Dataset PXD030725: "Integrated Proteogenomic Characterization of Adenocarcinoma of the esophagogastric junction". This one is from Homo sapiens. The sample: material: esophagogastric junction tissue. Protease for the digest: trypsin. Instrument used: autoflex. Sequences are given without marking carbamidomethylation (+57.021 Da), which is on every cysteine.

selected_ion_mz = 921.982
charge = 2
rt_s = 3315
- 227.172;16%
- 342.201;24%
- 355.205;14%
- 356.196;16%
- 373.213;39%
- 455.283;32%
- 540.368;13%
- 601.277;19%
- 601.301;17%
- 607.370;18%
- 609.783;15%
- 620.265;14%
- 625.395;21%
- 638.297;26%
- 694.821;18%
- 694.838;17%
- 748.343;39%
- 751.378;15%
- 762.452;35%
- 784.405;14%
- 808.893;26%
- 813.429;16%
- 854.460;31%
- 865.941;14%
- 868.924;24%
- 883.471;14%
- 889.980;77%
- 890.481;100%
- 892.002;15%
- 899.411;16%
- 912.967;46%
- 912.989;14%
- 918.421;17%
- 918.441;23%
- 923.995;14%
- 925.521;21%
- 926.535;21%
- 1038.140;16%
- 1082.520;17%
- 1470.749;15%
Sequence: ILDLLGHYAVM[Oxidation]NNPTR
Match probability: 0.99
Backbone bonds with an ion: 11 of 15
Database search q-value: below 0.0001
Source protein: Interleukin enhancer-binding factor 2 (ILF2, Q12905)
Position in protein: 244-259
Taxon: Homo sapiens
Neutral mass: 1841.949 Da
Specificity: one end was not made by the enzyme
Residues the ladder does not order: A9-V10, T15-R16
Marked peaks: 227.172 (b2); 342.201 (b3); 355.205 (y3-H2O); 356.196 (y3-NH3); 373.213 (y3); 455.283 (b4); 601.277 (y10-NH3++); 601.301 (y5); 607.370 (b6-H2O); 609.783 (y10++); 625.395 (b6); 638.297 (y11++); 694.838 (y12++); 748.343 (y6); 751.378 (y13++); 762.452 (b7); 784.405 (b14++); 808.893 (y14++); 889.980 (parent-CH4SO++); 890.481 (parent-CH4SO++ M+1); 912.967 (parent-H2O++); 918.441 (y8); 925.521 (b8); 1470.749 (b13)